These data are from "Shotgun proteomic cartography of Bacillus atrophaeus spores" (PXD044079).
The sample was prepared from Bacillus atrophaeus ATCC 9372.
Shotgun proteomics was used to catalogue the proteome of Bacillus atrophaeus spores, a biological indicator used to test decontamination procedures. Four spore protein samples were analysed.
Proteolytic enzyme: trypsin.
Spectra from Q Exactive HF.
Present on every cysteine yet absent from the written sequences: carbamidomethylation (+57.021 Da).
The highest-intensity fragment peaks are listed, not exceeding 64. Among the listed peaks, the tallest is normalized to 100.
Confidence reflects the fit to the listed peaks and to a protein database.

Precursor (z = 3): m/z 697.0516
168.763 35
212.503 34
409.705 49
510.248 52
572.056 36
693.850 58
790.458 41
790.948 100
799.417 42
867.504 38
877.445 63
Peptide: MLQHPAKPDRPDPLFAKK, probability 60%; none of these, probability 40%
Labelled peaks:
510.248: b4
693.850: b12(2+)
790.458: y14(2+)